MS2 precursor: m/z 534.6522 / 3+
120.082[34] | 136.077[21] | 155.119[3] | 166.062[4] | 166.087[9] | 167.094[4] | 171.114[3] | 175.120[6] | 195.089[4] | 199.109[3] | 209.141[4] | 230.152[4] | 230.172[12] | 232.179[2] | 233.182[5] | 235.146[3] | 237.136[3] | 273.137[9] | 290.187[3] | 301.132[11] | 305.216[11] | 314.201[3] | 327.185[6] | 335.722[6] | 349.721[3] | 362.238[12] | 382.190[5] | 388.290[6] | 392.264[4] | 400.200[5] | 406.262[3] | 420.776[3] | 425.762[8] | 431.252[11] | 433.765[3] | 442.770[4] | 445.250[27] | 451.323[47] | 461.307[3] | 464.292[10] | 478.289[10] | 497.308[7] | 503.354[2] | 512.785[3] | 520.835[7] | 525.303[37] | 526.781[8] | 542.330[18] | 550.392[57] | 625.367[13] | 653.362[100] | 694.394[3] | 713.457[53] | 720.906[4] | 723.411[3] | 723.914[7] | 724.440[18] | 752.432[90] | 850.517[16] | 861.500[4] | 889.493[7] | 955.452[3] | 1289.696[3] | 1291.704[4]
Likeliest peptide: [+304.2071]-GYQVHYVK[+304.2071] [firm, 99%]
Molecular formula: C63[13C]14H118N14[15N]4O18; Mass error: +7.8 ppm; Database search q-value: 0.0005; Precursor neutral mass: 1600.935 Da; Order taken from the database: none
Peak labels:
120.082[34] [none] | 136.077[21] [imm(Y)] | 155.119[3] [none] | 166.062[4] [none] | 166.087[9] [none] | 167.094[4] [none] | 171.114[3] [none] | 175.120[6] [none] | 195.089[4] [none] | 199.109[3] [none] | 209.141[4] [internal-VH-CO] | 230.152[4] [none] | 230.172[12] [none] | 232.179[2] [none] | 233.182[5] [none] | 235.146[3] [none] | 237.136[3] [internal-VH] | 273.137[9] [internal-HY-CO] | 290.187[3] [none] | 301.132[11] [internal-HY] | 305.216[11] [tag ion] | 314.201[3] [none] | 327.185[6] [none] | 335.722[6] [none] | 349.721[3] [none] | 362.238[12] [b1] | 382.190[5] [none] | 388.290[6] [none] | 392.264[4] [none] | 400.200[5] [internal-VHY] | 406.262[3] [none] | 420.776[3] [none] | 425.762[8] [y4 2+] | 431.252[11] [none] | 433.765[3] [none] | 442.770[4] [none] | 445.250[27] [b5 2+] | 451.323[47] [y1] | 461.307[3] [none] | 464.292[10] [none] | 478.289[10] [none] | 497.308[7] [a2] | 503.354[2] [none] | 512.785[3] [none] | 520.835[7] [none] | 525.303[37] [b2] | 526.781[8] [b6 2+] | 542.330[18] [none] | 550.392[57] [y2] | 625.367[13] [a3] | 653.362[100] [b3] | 694.394[3] [none] | 713.457[53] [y3] | 720.906[4] [none] | 723.411[3] [none] | 723.914[7] [none] | 724.440[18] [a4] | 752.432[90] [b4] | 850.517[16] [y4] | 861.500[4] [a5] | 889.493[7] [b5] | 955.452[3] [none] | 1289.696[3] [none] | 1291.704[4] [none]

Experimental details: The sample was prepared from Mus musculus. Experimental condition: run type: fraction series; material: hippocampus; fraction: 9. Proteolysis: trypsin. The measurements used Orbitrap Exploris 480 as the mass spectrometer and HCD for fragmentation.